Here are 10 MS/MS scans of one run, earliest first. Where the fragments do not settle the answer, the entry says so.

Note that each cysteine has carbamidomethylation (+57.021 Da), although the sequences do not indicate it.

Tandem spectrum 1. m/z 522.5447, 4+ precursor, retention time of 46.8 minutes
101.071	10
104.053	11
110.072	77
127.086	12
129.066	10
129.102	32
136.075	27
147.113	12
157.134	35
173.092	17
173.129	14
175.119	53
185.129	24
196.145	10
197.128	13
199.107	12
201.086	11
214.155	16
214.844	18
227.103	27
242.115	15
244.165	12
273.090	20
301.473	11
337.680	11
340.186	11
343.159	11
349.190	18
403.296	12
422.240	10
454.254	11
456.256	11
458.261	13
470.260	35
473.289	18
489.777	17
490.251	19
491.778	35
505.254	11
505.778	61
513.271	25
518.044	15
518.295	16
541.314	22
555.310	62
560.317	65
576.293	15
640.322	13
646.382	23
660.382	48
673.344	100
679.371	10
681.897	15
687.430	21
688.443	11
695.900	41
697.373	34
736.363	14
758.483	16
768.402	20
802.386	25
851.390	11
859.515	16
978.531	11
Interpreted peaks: y1 +R 175.119 | y4 +QAV 473.289 | y5 +S 560.317 | y6 +H 697.373 | y6^2 349.190 | y7 +A 768.402 | y9^2 +PL 489.777 | b7^2 470.260 | b8^2 +A 505.778 | b9^2 +V 555.310 | b11^2 +PL 660.382 | b12^2 +A 695.900 | y4-NH3 456.256 | y6-H2O 679.371 | y6-H2O^2 340.186 | precursor-H2O^4 518.044 | LA-CO internal 157.134 | LA internal 185.129 | VP internal 197.128 | imm Q 101.071 | imm H 110.072 | precursor-H2O^4 13C 518.295
Sequence: RRQEQIQAVPLAHSQAVR, strong, 90%

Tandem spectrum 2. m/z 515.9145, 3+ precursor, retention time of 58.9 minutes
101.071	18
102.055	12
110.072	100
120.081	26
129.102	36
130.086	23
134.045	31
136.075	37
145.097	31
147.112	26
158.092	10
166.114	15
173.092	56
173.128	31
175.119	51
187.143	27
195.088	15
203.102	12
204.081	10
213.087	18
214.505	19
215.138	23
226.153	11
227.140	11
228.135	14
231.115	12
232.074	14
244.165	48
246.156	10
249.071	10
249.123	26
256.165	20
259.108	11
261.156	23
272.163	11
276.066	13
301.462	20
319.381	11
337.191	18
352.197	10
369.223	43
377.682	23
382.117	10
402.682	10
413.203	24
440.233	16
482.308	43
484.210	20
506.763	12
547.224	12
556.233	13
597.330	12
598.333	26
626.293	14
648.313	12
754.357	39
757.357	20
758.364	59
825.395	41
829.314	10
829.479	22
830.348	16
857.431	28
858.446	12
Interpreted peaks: y1 +R 175.119 | y3 +HQ 440.233 | y5 +GE 626.293 | y7 +GA 754.357 | y7^2 377.682 | y8 +A 825.395 | y8^2 413.203 | y1-NH3 158.092 | b2-H2O 259.108 | a1 102.055 | a2 249.123 | imm Q 101.071 | imm H 110.072 | imm F 120.081
Sequence: EFTETLAGAGEHQR, strong, 90%
Apparently also in the isolation window: TAVCDIPPR/2 at m/z 514.76, with b2 173.092 | y3 369.223 | y4 482.308 | y5 597.330 | b7 757.357

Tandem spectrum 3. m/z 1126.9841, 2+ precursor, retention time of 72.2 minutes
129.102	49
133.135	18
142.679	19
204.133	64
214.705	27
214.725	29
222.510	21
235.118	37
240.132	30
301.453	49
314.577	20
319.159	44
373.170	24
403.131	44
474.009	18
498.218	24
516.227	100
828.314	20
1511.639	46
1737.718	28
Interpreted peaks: y2 +GK 204.133 | y3 +D 319.159 | y13 1511.639 | y15 +PE 1737.718 | b4 516.227 | y1-H2O 129.102 | b4-H2O 498.218 | PH internal 235.118 | EKD internal 373.170
Sequence: (ac)-TEKDPEPHLEEDDDELDGK, weak, 60%; or other, weak, 40%

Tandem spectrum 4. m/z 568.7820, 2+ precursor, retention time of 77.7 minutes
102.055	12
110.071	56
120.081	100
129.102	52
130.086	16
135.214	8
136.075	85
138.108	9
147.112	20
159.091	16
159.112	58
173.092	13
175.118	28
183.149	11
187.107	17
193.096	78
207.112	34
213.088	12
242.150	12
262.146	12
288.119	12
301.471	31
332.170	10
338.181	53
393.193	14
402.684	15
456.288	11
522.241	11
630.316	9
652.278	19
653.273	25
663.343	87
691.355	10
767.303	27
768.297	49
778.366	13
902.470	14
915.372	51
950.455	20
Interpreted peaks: y1 +R 175.118 | y2 +Y 338.181 | y5 +PLD 663.343 | y6 +D 778.366 | y8 +TA 950.455 | b2 +SV 187.107 | a2 159.112 | TAD internal 288.119 | imm Y 136.075
Sequence: SVTADPLDYR, very strong, 99%

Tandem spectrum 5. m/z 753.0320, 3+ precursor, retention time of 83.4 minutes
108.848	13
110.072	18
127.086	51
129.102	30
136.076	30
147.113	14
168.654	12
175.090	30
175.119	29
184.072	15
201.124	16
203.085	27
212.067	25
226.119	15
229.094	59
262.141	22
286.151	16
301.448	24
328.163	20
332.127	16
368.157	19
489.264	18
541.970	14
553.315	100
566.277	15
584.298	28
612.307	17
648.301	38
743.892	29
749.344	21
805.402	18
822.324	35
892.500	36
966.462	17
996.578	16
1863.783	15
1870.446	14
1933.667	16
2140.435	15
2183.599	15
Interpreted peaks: y1 +K 147.113 | y5 648.301 | y6 +T 749.344 | b2 +NN 229.094 | b3 +V 328.163 | b9 966.462 | b15^2 805.402 | y1-H2O 129.102 | b2-NH3 212.067 | b4-NH3 368.157 | imm Y 136.076
Sequence: NNVGLSFYADKAEVTPEQM(ox)K, strong, 90%

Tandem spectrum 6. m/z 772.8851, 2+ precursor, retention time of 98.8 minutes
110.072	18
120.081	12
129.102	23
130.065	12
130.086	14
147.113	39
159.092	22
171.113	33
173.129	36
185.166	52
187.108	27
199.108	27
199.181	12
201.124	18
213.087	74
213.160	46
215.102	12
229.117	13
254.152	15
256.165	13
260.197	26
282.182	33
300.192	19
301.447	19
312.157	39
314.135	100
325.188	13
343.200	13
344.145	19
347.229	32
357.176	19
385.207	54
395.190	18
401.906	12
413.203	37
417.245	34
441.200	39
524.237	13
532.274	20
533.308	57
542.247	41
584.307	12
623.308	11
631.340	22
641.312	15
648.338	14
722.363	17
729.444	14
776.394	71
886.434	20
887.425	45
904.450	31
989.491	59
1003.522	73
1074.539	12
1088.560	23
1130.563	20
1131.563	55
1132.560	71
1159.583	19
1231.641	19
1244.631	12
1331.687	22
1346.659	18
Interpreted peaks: y1 +K 147.113 | y2 +L 260.197 | y3 +S 347.229 | y4 +W 533.308 | y5 +D 648.338 | y7 +GA 776.394 | y8 +Q 904.450 | y9 +V 1003.522 | y10 +E 1132.560 | y11 +V 1231.641 | y12 +D 1346.659 | y13^2 +P 722.363 | b2 +TP 199.108 | b3 +D 314.135 | b4 +V 413.203 | b5 +E 542.247 | b6 +V 641.312 | y1-H2O 129.102 | y1-NH3 130.086 | y8-NH3 887.425 | b4-H2O 395.190 | b5-H2O 524.237 | b6-H2O 623.308 | a2 171.113 | a4 385.207 | SL-CO internal 173.129 | DV-CO internal 187.108 | SL internal 201.124 | PD internal 213.087 | DV internal 215.102 | VE internal 229.117 | PDV internal 312.157 | DVE internal 344.145 | EVQ internal 357.176 | PDVE internal 441.200 | imm W 159.092
Sequence: TPDVEVQGADWSLK, very strong, 99%

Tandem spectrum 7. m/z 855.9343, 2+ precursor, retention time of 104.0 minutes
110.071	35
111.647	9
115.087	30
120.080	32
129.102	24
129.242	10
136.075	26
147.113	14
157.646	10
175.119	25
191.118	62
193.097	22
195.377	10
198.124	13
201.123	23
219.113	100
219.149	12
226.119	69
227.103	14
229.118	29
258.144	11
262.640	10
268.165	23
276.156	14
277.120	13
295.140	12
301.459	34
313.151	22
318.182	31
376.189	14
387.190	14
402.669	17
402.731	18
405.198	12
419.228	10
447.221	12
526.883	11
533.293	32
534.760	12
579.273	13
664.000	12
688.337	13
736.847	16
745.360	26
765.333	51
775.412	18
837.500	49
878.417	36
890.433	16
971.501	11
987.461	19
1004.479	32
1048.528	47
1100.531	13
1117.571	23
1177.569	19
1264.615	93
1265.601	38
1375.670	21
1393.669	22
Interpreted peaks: y1 +K 147.113 | y2 +E 276.156 | y3 +E 405.198 | y4 +K 533.293 | y6 +EI 775.412 | y7 +D 890.433 | y8 +N 1004.479 | y9 +L 1117.571 | y11 +EF 1393.669 | b2 +AF 219.113 | b3 +V 318.182 | b4 +E 447.221 | y1-H2O 129.102 | y2-H2O 258.144 | y3-H2O 387.190 | y8-NH3 987.461 | y9-NH3 1100.531 | y11-H2O 1375.670 | y11-H2O^2 688.337 | a2 191.118 | a4 419.228 | imm F 120.080
Sequence: AFVEFLNDEIKEEK, very strong, 99%

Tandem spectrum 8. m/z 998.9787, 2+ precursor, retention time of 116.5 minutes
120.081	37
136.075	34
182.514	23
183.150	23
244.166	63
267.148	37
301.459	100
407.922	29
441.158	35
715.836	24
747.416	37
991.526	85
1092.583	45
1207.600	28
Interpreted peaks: y7 747.416 | y9 +PF 991.526 | y10 +T 1092.583 | y11 +D 1207.600 | imm F 120.081
Sequence: ETGVNSAMDTPFPAGTFVR, weak, 60%; or other, weak, 40%

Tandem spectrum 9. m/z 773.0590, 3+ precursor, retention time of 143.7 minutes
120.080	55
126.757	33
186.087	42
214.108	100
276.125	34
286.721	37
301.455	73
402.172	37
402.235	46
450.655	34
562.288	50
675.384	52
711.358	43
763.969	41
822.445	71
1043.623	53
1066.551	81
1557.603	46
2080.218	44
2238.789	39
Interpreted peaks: y5 562.288 | y6 +L 675.384 | y7 +F 822.445 | y20^2 1066.551 | b2 +GQ 186.087 | imm F 120.080
Sequence: GQPPLESSLDSLGDVFLDSGRK, weak, 60%; or other, weak, 40%

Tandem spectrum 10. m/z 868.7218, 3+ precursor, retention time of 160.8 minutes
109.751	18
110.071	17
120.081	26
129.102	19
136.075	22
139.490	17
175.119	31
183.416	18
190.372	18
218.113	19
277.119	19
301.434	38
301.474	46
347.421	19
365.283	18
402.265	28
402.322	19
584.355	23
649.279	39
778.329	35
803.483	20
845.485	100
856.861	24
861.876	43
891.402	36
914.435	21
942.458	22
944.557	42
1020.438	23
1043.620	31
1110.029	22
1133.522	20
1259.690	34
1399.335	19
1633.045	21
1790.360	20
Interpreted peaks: y1 +R 175.119 | y5 649.279 | y6 +E 778.329 | y7 +L 891.402 | y8 +E 1020.438 | y9 +L 1133.522
Sequence: EADMPDEVNIDELLELESEEER, strong, 90%

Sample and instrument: The biological material was derived from Sus scrofa domesticus. Enzyme used for proteolysis: trypsin. Precursors were fragmented using HCD; instrument: Q Exactive HF.